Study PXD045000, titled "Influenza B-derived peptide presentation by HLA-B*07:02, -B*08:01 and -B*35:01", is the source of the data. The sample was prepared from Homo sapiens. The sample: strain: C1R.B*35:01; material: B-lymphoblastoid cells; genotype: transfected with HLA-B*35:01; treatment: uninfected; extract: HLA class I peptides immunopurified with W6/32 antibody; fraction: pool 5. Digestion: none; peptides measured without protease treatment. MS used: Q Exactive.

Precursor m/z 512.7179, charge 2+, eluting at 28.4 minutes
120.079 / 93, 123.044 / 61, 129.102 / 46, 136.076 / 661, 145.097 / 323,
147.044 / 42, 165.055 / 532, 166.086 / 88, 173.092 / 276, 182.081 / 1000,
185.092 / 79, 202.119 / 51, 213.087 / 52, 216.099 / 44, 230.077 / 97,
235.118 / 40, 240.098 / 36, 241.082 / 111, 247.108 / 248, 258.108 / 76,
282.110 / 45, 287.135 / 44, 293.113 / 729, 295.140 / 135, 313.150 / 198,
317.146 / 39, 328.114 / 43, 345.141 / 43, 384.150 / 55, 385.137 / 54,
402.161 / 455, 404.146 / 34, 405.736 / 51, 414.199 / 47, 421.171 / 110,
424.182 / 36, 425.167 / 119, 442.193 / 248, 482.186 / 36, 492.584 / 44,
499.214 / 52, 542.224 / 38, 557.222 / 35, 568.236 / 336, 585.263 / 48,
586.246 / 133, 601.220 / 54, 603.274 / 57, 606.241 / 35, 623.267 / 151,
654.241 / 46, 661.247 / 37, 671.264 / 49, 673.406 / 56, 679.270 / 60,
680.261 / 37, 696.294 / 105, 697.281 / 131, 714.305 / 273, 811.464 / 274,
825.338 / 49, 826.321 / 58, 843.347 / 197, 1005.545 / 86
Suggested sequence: TANDPSQEY
Confidence: 0.99
Calculated monoisotopic mass: 1023.4145 Da | Mass error: +6.6 ppm | Cleavages seen: 7 of 8 | From protein: Corepressor interacting with RBPJ 1 (CIR1, Q86X95) | Position in protein: 191-199 | Neutral mass: 1023.421 Da | Order not fixed by the main ion series: T1-A2
Ions assigned: 136.076 is imm(Y); 145.097 is a2; 173.092 is b2; 182.081 is y1; 185.092 is internal PS; 213.087 is internal DP; 216.099 is internal SQ; 230.077 is internal ND; 240.098 is internal QE-H2O; 258.108 is internal QE; 287.135 is b3; 293.113 is y2-H2O; 295.140 is internal PSQ-H2O; 313.150 is internal PSQ; 345.141 is internal SQE; 384.150 is b4-H2O; 385.137 is b4-NH3; 402.161 is b4; 421.171 is y3-H2O; 442.193 is internal PSQE; 482.186 is b5-NH3; 499.214 is b5; 568.236 is b6-H2O; 586.246 is b6; 606.241 is y5-NH3; 623.267 is y5; 696.294 is b7-H2O; 697.281 is b7-NH3; 714.305 is b7; 825.338 is b8-H2O; 826.321 is b8-NH3; 843.347 is b8